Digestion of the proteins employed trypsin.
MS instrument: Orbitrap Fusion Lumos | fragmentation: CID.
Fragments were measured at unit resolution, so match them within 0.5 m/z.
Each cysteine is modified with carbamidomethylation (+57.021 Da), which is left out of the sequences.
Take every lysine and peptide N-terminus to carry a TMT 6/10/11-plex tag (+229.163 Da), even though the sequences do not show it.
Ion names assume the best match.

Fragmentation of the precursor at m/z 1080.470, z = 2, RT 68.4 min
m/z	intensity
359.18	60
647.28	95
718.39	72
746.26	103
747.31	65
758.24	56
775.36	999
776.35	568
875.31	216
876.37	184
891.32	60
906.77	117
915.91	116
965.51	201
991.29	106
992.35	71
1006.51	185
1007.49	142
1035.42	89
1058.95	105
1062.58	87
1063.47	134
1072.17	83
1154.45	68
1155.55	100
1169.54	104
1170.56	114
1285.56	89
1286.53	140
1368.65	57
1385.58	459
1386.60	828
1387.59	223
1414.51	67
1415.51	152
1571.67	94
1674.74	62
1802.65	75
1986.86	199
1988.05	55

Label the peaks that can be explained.
y6 775.36 | y8 991.29 | y9 1154.45 | y10 1285.56 | y11 1414.51 | b1 359.18 | b3 647.28 | b4 746.26 | b5 875.31 | b6 1006.51 | b7 1169.54 | b9 1385.58 | y6-NH3 758.24 | b9-NH3 1368.65 | b4 13C 747.31 | y6 13C 776.35 | y8 13C 992.35 | b6 13C 1007.49

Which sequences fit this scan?
1. EQCVEMYTDGQWNDR (prob. 0.99)

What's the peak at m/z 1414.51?
Peak at m/z 1414.51, assigned y11: the last 11 residues (EMYTDGQWNDR), charge 1+.